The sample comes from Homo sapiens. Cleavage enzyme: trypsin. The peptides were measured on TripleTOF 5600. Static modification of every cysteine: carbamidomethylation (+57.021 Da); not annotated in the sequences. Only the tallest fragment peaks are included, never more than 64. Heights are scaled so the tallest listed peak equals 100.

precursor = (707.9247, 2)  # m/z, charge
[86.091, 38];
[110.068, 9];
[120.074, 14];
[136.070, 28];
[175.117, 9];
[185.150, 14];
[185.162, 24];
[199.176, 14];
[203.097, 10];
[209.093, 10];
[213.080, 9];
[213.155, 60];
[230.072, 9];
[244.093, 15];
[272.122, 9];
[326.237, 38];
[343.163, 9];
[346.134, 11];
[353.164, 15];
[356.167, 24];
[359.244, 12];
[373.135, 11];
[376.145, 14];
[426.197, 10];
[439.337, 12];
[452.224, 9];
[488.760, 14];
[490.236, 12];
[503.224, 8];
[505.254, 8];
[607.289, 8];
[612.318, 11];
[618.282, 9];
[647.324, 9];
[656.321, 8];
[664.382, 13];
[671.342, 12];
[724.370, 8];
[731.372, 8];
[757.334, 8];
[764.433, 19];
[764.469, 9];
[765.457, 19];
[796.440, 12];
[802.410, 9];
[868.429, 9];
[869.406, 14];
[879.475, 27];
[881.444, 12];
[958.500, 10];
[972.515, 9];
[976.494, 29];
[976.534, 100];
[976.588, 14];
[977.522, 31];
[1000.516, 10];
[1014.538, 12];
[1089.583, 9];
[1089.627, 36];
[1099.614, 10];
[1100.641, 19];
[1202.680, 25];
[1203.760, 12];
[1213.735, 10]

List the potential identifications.
IVILPDYLEIAR (0.99)

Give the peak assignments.
175.117 -> y1 | 359.244 -> y3 | 764.433 -> y6 | 879.475 -> y7 | 976.494 -> y8 | 488.760 -> y8++ | 1089.583 -> y9 | 1202.680 -> y10 | 958.500 -> y8-H2O | 185.162 -> a2

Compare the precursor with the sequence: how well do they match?
By calculation the m/z is 707.9189, which means an error of +8.3 ppm.

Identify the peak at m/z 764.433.
Assignment for m/z 764.433: y6, i.e. the last 6 residues (YLEIAR), charge 1+.

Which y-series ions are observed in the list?
y1, y3, y6, y7, y8, y9 and y10.

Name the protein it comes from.
Ubiquitin carboxyl-terminal hydrolase 5 (USP5, P45974), residues 122 to 133.